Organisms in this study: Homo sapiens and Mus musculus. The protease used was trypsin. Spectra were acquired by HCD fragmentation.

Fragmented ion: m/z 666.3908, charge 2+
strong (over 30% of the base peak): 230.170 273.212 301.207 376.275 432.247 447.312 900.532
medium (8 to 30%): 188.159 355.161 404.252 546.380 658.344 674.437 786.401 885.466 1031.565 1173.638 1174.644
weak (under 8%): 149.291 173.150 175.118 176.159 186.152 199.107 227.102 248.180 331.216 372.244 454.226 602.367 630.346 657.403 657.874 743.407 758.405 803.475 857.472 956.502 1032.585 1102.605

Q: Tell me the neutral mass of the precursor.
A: That works out to 1330.767 Da: (m/z − 1.00728) × 2.

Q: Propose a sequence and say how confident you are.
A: (+229.16)-AMPEQVAK(+229.16)
How sure: 0.99

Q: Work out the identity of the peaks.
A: 376.28 -> y1 | 447.31 -> y2 | 546.38 -> y3 | 674.44 -> y4 | 803.48 -> y5 | 900.53 -> y6 | 1031.57 -> y7 | 301.21 -> b1 | 432.25 -> b2 | 658.34 -> b4 | 786.40 -> b5 | 885.47 -> b6 | 956.50 -> b7 | 273.21 -> a1 | 404.25 -> a2 | 630.35 -> a4 | 758.41 -> a5 | 857.47 -> a6 | 657.87 -> precursor-NH3(2+) | 199.11 -> PE-CO internal | 227.10 -> PE internal | 355.16 -> PEQ internal | 454.23 -> PEQV internal | 230.17 -> tag ion

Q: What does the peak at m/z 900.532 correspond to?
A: m/z 900.532 = y6; the last 6 residues (PEQVAK), charge 1+.